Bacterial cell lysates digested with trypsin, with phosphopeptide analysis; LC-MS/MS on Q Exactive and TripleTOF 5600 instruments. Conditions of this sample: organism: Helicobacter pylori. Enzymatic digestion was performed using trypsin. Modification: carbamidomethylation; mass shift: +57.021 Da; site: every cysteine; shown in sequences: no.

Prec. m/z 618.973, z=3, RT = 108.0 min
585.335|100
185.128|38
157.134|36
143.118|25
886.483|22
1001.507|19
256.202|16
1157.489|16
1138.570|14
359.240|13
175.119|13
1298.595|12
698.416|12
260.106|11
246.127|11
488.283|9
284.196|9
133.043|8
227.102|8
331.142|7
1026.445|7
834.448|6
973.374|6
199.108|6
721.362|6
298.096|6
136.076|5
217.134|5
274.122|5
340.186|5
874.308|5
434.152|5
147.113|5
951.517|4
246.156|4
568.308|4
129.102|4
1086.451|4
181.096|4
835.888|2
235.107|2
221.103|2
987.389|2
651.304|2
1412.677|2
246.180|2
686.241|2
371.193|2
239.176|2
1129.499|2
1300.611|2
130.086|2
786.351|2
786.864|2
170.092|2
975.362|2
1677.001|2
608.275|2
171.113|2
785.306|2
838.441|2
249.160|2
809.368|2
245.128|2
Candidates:
1) LAVCICHDGMIPELAR	high, 99%
Intensity explained: 82%; Bond coverage: 13 of 15; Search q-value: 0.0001; From protein: Formamidase (amiF, O25836); Taxon: Helicobacter pylori; Order taken from the database: L1-A2, C4-I5
What each peak is: y1 = 175.119, y2 = 246.156, y3 = 359.240, y4 = 488.283, y5 = 585.335, y6 = 698.416, y8 = 886.483, y9 = 1001.507, y10 = 1138.570, y11 = 1298.595, y14++ = 835.888, b2 = 185.128, b3 = 284.196, b9 = 1026.445, b10 = 1157.489, y5-NH3 = 568.308, a2 = 157.134, a3 = 256.202, a10 = 1129.499, AV-CO internal = 143.118, AV internal = 171.113, PE-CO internal = 199.108, PE internal = 227.102, CI-CO internal = 246.127, VC internal = 260.106, CI internal = 274.122, CH internal = 298.096, AVC internal = 331.142, IPE internal = 340.186, CIC internal = 434.152, Imm-C(cam) = 133.043